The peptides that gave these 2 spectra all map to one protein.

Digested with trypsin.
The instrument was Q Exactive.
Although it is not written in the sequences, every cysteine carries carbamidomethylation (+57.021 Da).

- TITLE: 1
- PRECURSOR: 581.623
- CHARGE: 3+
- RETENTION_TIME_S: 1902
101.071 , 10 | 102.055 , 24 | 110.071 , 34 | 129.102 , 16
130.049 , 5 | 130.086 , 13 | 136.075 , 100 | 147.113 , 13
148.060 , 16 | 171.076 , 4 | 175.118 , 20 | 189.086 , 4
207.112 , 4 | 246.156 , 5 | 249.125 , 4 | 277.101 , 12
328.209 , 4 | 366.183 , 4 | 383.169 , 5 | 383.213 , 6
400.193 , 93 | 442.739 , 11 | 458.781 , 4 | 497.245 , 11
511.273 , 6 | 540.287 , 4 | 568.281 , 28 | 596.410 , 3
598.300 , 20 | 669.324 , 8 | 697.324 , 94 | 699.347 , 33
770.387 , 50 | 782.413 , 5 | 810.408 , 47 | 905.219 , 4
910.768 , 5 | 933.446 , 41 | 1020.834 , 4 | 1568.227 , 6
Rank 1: RAGDPAELYATSQHAR (prob. 99%)
Assignments: imm. Y at 136.075; b7 at 697.324; b4 at 400.193; y7 at 770.387; b8 at 810.408; y8 at 933.446; imm. H at 110.071; y6 at 699.347; b6 at 568.281; imm. E at 102.055; y5 at 598.300; y1 at 175.118; b5 at 497.245; imm. Q at 101.071; a7 at 669.324; y3 at 383.213; y4 at 511.273; b4-NH3 at 383.169; y2 at 246.156; a8 at 782.413; b5++ at 249.125; a6 at 540.287; y3-NH3 at 366.183; int TS-H2O at 171.076; int TS at 189.086

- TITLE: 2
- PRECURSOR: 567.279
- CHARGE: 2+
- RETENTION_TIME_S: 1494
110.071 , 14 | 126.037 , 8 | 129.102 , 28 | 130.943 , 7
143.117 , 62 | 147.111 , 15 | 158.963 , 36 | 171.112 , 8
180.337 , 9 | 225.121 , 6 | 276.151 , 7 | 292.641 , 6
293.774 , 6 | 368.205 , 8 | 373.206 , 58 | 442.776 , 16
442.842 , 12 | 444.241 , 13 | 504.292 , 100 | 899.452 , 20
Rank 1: AVGESM[+15.9949]VAPEK (prob. 99%)
Assignments: a2 at 143.117; y3 at 373.206; y1-H2O at 129.102; y1 at 147.111; y4 at 444.241; b2 at 171.112; y2 at 276.151

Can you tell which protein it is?
UDP-glucose 4-epimerase (HMPREF9195_00895, A0AA87TFC4, Treponema medium).

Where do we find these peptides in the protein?
AVGESMVAPEK (77-87), RAGDPAELYATSQHAR (281-296).

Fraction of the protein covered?
27 of 322 residues covered (8%).